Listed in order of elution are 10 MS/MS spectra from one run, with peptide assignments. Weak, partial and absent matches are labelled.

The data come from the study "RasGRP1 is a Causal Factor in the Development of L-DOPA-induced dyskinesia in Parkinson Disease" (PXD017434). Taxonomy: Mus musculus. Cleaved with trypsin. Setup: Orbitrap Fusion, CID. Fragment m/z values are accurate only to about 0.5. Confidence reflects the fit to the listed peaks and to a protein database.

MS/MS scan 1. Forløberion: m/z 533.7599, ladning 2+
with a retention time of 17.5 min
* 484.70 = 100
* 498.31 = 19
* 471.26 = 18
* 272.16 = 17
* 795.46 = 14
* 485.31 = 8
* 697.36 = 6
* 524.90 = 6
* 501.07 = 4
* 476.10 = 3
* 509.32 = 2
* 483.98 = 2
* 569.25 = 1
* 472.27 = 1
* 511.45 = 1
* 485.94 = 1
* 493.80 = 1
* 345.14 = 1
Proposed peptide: [TMT6plex]-T[Phospho]ASPEPR
Assignment confidence: 0.30
Alternatives: [TMT6plex]-PS[Phospho]TAEPR (prob. 0.20)
Peak labels, taking the likeliest candidate: y2 (272.16); b3-H3PO4 (471.26); b3-H3PO4 iso1 (472.27); prec-H3PO4++ (484.70); y4 (498.31); prec-H2O++ (524.90); b3 (569.25); b5-H3PO4 (697.36); b5 (795.46)

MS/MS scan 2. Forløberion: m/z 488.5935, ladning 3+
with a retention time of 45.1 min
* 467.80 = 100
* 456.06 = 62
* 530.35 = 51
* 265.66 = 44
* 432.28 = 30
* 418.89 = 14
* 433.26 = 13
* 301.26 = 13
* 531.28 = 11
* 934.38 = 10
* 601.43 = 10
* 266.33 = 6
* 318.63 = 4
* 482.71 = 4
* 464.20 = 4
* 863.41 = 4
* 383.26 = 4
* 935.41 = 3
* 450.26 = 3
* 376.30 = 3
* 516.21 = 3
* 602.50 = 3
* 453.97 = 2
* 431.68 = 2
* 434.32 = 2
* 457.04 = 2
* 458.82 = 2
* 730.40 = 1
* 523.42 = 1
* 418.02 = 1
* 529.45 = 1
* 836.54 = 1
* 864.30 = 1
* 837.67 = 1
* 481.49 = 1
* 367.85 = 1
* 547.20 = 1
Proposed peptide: [TMT6plex]-SHS[Phospho]LEAPGK[TMT6plex]
Assignment confidence: 0.80
Alternatives: [TMT6plex]-S[Phospho]HSLEAPGK[TMT6plex] (prob. 0.20)
Peak labels, taking the likeliest candidate: y3++ (265.66); y4++ (301.26); b4-H3PO4++ (318.63); y1 (376.30); b5-H3PO4++ (383.26); b6-H3PO4++ (418.89); b5++ (432.28); y2 (433.26); y2 iso1 (434.32); prec-H3PO4+++ (456.06); b6++ (467.80); prec-H2O+++ (482.71); b7++ (516.21); y3 (530.35); y3 iso1 (531.28); y4 (601.43); y4 iso1 (602.50); y5 (730.40); b6-H3PO4 (836.54); b5 (863.41); b5 iso1 (864.30); b6 (934.38); b6 iso1 (935.41)

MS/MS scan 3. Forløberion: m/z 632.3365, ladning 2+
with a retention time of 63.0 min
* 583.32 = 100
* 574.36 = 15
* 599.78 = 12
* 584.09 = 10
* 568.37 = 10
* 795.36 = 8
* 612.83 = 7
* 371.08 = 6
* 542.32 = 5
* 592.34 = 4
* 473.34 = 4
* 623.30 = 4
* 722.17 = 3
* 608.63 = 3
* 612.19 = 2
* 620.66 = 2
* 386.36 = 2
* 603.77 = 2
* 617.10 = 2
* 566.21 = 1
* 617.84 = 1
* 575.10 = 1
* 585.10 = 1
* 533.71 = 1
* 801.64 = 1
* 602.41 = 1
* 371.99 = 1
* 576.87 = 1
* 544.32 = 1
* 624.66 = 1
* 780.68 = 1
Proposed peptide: [TMT6plex]-GVGVPSS[Phospho]PVR
Assignment confidence: 0.75
Alternatives: [TMT6plex]-GVGVPS[Phospho]SPVR (prob. 0.15)
Peak labels, taking the likeliest candidate: y3 (371.08); y3 iso1 (371.99); b4 (542.32); prec-H3PO4++ (583.32); prec-H2O++ (623.30); y6 (722.17); b7-H3PO4 (795.36)

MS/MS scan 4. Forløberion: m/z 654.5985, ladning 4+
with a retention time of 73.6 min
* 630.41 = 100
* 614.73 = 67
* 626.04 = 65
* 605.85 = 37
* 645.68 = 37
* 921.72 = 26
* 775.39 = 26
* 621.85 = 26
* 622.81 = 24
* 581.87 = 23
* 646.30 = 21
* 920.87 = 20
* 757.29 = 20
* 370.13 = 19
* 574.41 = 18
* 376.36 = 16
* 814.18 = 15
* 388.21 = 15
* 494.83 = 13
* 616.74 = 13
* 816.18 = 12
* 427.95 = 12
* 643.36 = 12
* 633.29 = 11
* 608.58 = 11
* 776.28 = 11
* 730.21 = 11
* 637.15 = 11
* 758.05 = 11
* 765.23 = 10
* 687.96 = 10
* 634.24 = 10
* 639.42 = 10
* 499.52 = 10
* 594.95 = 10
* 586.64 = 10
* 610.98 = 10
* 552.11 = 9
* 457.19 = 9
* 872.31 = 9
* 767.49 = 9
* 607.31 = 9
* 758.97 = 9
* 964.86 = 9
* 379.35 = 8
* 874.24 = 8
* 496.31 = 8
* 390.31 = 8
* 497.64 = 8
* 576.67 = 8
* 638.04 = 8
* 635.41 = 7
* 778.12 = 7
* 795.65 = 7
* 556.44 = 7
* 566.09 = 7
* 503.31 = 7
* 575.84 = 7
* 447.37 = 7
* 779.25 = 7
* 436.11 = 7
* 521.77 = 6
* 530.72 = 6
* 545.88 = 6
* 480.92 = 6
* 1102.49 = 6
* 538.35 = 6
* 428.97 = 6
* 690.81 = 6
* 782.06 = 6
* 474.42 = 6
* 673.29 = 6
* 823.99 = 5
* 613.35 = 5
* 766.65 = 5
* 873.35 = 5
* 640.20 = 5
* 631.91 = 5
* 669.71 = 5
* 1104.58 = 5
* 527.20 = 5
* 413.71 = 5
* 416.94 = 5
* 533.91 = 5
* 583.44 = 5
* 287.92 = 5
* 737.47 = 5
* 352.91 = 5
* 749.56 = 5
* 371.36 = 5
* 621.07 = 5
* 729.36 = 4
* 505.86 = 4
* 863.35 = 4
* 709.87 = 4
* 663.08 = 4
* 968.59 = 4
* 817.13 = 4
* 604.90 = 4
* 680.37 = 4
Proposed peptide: [TMT6plex]-ASSVNSPLGNK[TMT6plex]PQTLS[Phospho]PSHR
Assignment confidence: 0.80
Alternatives: [TMT6plex]-ASSVNSPLGNK[TMT6plex]PQTLSPS[Phospho]HR (prob. 0.15)
Peak labels, taking the likeliest candidate: b2-H2O (370.13); b2 (388.21); b3-H2O (457.19); y4 (496.31); b4 (574.41); y14+++ (614.73); prec-H3PO4++++ (630.41); y5-NH3 (646.30); b6-H2O or b11++ (757.29); b6 (775.39); y12++ (816.18); y14++ or b14++ (920.87); y15++ (964.86); y9 (1102.49)

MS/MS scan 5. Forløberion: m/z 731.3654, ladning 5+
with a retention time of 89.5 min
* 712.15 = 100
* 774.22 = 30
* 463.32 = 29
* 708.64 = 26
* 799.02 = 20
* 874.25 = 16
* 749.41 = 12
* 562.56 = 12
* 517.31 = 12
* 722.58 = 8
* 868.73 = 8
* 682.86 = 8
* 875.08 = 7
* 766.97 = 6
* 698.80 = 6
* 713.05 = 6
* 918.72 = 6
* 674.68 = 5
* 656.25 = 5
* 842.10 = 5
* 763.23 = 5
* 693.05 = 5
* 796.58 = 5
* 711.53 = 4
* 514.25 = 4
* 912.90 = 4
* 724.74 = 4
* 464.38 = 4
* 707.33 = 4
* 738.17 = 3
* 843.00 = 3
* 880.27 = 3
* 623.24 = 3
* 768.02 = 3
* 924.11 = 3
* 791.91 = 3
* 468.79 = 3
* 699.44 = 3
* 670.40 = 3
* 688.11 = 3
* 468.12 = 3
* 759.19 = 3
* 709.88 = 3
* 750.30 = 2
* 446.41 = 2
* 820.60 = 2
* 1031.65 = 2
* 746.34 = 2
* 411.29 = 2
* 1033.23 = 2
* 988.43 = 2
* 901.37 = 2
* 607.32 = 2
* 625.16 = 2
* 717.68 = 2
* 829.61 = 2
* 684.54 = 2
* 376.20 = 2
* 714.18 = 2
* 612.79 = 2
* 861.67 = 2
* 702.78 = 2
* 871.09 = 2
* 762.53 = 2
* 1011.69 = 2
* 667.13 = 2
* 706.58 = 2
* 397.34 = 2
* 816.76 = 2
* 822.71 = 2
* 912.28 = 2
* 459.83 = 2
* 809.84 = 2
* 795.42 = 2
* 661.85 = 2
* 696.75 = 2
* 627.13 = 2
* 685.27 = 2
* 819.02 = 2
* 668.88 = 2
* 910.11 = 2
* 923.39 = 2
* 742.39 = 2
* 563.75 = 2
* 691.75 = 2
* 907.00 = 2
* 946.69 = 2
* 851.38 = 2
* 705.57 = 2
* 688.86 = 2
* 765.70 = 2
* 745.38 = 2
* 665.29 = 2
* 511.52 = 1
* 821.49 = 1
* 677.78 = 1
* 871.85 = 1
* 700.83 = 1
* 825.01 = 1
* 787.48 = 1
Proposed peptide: [TMT6plex]-TNS[Phospho]IGHNPPHWGAERPFYNHLGGNQVSK[TMT6plex]
Assignment confidence: 0.50
Alternatives: [TMT6plex]-T[Phospho]NSIGHNPPHWGAERPFYNHLGGNQVSK[TMT6plex] (prob. 0.45)
Peak labels, taking the likeliest candidate: y2 (463.32); y2 iso1 (464.38); y3 (562.56); y3 iso1 (563.75); b5-H3PO4 (684.54); b4-NH3 (708.64); prec-H3PO4^5 (712.15); y6 (861.67); y21+++ (874.25); y7 (918.72)

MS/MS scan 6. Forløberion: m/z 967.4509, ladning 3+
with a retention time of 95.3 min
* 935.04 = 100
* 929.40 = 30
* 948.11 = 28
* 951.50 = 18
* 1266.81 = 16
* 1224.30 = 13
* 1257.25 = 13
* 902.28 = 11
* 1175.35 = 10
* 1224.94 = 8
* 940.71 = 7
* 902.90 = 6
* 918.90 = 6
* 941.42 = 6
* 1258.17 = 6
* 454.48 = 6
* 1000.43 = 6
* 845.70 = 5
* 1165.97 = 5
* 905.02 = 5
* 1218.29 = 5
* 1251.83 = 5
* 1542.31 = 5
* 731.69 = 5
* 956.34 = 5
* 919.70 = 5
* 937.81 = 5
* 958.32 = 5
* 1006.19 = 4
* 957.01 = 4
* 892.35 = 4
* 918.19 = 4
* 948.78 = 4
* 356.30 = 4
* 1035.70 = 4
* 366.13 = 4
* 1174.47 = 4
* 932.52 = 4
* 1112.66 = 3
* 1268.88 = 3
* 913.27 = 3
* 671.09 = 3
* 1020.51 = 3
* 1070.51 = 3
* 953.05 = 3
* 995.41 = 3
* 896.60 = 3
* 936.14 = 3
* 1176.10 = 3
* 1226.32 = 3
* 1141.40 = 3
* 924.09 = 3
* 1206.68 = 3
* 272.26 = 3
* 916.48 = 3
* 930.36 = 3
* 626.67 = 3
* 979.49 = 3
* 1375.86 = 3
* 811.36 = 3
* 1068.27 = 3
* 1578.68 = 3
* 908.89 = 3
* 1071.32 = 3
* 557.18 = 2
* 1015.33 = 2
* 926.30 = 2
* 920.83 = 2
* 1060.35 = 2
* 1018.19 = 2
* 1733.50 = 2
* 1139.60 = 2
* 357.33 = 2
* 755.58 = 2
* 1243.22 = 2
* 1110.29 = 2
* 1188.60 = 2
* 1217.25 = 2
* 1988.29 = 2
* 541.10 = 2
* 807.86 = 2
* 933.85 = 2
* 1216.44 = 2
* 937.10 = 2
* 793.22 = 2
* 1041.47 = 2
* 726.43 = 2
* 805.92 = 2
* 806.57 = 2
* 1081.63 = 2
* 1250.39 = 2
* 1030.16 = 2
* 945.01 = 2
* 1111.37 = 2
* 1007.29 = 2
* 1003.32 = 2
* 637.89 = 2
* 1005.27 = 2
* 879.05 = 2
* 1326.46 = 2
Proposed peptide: [TMT6plex]-GS[Phospho]PIVQEPEEASEPK[TMT6plex]EESS[Phospho]PR
Assignment confidence: 0.75
Alternatives: [TMT6plex]-GS[Phospho]PIVQEPEEASEPK[TMT6plex]EES[Phospho]SPR (prob. 0.15)
Peak labels, taking the likeliest candidate: y2 (272.26); b2-H3PO4 (356.30); y5-H3PO4 (557.18); prec-H3PO4+++ (935.04); y7 (1141.40); y19-H3PO4++ or y18++ (1175.35); y19++ (1224.30)

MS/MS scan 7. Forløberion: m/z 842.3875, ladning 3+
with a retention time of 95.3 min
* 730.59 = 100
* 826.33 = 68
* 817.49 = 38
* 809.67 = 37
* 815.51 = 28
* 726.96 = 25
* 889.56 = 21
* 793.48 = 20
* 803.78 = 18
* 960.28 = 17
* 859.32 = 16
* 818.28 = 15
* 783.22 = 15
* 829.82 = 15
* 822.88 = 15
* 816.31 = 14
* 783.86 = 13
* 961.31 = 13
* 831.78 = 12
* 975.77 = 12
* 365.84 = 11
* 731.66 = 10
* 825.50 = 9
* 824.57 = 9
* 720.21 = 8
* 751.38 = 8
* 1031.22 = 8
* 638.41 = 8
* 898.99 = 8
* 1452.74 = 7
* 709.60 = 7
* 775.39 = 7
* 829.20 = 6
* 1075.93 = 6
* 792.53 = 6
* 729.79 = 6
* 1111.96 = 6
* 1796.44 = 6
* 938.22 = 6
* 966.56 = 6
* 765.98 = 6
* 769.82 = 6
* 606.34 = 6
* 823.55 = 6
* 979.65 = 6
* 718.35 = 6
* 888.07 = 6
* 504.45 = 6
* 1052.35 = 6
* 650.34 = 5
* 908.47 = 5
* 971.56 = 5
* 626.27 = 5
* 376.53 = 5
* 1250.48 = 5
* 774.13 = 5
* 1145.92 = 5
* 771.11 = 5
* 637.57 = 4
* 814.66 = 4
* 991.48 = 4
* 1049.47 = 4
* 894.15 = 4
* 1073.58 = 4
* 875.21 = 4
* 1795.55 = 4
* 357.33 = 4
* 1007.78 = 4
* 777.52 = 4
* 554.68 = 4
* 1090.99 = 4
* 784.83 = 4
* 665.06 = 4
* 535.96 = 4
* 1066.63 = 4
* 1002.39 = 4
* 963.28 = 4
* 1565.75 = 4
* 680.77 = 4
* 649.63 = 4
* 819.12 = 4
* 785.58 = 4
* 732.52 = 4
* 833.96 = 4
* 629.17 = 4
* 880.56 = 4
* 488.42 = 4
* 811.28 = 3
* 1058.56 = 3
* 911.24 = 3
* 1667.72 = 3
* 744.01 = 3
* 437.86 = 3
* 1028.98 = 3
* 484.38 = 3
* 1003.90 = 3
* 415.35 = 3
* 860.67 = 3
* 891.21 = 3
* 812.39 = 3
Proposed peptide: [TMT6plex]-SS[Phospho]PAYC[Carbamidomethyl]TSSSDITEPEQK[TMT6plex]
Assignment confidence: 0.60
Alternatives: [TMT6plex]-SSPAY[Phospho]C[Carbamidomethyl]TSSSDITEPEQK[TMT6plex] (prob. 0.25); [TMT6plex]-S[Phospho]SPAYC[Carbamidomethyl]TSSSDITEPEQK[TMT6plex] (prob. 0.05)
Peak labels, taking the likeliest candidate: y4++ (365.84); y1 (376.53); b2 (484.38); y2 (504.45); y9++ (638.41); b11++ (726.96); y4 (730.59); y4 iso1 (731.66); b12++ (783.22); prec-H3PO4+++ (809.67); b5 (815.51); b5 iso1 (816.31); b13++ (833.96); y5 (859.32); b14-H2O++ (889.56); b7-H2O (1058.56); b9 (1250.48); b11 (1452.74); b12 (1565.75)

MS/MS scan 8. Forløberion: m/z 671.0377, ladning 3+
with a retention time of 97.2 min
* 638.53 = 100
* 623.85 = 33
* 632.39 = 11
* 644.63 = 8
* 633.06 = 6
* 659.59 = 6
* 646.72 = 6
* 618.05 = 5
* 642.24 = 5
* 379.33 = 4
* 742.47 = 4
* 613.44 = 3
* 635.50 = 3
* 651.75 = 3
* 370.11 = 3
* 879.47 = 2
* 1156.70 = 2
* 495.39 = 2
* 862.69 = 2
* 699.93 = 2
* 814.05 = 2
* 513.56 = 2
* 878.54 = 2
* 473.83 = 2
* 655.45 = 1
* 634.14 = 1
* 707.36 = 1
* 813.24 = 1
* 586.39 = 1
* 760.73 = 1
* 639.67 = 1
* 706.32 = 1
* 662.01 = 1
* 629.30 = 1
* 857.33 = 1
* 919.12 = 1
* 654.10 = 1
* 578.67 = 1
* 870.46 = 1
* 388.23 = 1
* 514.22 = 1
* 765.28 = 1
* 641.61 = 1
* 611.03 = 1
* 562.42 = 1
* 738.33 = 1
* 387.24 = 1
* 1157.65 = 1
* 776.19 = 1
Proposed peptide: [TMT6plex]-K[TMT6plex]TS[Phospho]GNQDEILVIR
Assignment confidence: 0.80
Alternatives: [TMT6plex]-K[TMT6plex]T[Phospho]SGNQDEILVIR (prob. 0.20)
Peak labels, taking the likeliest candidate: y3-NH3 (370.11); b3-H3PO4++ (379.33); b7++ (635.50); prec-H3PO4+++ (638.53); y6 (742.47); y10 (1156.70); y10 iso1 (1157.65)

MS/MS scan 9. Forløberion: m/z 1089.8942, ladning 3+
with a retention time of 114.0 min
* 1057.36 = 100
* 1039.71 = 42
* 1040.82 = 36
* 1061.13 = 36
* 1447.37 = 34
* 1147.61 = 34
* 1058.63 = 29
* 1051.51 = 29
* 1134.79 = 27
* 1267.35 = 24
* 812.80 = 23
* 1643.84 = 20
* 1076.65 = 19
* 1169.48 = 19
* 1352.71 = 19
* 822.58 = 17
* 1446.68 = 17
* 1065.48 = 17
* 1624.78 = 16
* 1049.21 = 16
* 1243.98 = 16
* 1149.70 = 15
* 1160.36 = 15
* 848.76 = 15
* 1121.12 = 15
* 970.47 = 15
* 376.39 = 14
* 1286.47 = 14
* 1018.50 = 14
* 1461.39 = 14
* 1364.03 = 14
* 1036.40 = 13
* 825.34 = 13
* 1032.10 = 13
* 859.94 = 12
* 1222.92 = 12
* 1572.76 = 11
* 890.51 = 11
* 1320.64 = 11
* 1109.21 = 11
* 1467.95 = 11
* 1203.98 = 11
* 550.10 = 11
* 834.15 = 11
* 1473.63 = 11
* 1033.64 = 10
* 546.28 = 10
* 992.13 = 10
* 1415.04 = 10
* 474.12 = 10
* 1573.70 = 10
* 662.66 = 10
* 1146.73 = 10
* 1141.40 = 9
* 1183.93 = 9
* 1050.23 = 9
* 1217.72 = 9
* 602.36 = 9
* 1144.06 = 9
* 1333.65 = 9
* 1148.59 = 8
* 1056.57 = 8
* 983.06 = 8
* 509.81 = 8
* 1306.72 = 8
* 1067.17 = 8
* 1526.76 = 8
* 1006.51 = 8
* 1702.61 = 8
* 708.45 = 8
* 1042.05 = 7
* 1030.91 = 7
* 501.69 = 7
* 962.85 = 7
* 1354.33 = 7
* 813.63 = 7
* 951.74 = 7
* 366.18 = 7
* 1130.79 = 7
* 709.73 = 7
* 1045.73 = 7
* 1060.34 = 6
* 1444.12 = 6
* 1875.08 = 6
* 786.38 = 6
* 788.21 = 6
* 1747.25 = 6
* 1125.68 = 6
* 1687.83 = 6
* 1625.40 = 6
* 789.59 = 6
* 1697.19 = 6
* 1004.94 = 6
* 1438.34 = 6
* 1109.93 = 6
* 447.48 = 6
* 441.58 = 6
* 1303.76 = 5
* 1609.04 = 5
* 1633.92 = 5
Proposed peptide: [TMT6plex]-APAPAAPAAAEPQAEAPAAAASSEQS[Phospho]VAVK[TMT6plex]
Assignment confidence: 0.55
Alternatives: [TMT6plex]-APAPAAPAAAEPQAEAPAAAASS[Phospho]EQSVAVK[TMT6plex] (prob. 0.20); [TMT6plex]-APAPAAPAAAEPQAEAPAAAAS[Phospho]SEQSVAVK[TMT6plex] (prob. 0.15)
Peak labels, taking the likeliest candidate: y1 (376.39); y3 (546.28); b6 (708.45); b16++ (822.58); y15++ (848.76); b10 (1018.50); y7-H2O (1051.51); b22++ (1056.57); prec-H3PO4+++ (1057.36); y8-H3PO4 (1058.63); y19++ (1061.13); y20-H3PO4++ (1076.65); y20++ (1125.68); b11 (1147.61); b11 iso1 (1148.59); y25-H3PO4++ (1267.35); b27-H2O++ (1352.71); b29++ (1446.68); y14-H3PO4 (1526.76); b15 (1572.76); b15 iso1 (1573.70); y14 (1624.78); b16 (1643.84)

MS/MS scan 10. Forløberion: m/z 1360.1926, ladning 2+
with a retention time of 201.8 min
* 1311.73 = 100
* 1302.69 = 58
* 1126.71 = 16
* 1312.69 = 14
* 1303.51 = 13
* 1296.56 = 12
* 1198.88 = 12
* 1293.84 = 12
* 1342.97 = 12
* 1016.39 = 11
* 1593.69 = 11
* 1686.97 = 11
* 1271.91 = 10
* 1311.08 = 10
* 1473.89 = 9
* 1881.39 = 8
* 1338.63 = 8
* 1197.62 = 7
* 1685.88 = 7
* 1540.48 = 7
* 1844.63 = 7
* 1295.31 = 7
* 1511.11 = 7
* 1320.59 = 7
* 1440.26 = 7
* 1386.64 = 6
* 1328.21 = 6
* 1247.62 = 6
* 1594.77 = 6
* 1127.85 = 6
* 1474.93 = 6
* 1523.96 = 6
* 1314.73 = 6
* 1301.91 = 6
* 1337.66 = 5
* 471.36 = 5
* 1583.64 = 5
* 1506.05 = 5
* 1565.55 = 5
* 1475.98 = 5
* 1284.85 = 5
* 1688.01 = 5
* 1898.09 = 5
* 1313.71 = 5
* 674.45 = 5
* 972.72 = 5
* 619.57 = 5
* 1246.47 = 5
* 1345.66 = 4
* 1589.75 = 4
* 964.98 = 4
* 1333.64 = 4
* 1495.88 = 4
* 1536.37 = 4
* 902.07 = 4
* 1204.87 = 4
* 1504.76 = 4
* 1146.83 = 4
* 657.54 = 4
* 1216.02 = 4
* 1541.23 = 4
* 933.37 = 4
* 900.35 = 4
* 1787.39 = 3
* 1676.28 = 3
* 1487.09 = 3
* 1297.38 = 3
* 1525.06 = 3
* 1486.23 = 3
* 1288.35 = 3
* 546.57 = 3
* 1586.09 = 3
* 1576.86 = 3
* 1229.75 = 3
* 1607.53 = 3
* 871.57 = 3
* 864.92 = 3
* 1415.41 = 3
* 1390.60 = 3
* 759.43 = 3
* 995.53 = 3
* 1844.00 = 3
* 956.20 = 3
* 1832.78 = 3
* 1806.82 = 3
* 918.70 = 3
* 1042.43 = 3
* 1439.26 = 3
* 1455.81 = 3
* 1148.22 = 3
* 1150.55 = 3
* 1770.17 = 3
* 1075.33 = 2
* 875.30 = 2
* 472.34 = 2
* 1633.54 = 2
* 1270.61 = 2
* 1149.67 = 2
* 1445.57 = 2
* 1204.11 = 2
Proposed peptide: [TMT6plex]-AS[Phospho]TFC[Carbamidomethyl]GTPDYIAPEILQGLK[TMT6plex]
Assignment confidence: 0.55
Alternatives: [TMT6plex]-AST[Phospho]FC[Carbamidomethyl]GTPDYIAPEILQGLK[TMT6plex] (prob. 0.45)
Peak labels, taking the likeliest candidate: y4 (674.45); b6 (933.37); b7-H2O (1016.39); y8 (1126.71); y8 iso1 (1127.85); b9 (1246.47); y10-NH3 (1293.84); prec-H3PO4++ (1311.08); y11-H2O (1455.81); y11 (1473.89); y11 iso1 (1474.93); b12 (1593.69); b12 iso1 (1594.77); y13 (1685.88); y15 (1844.00)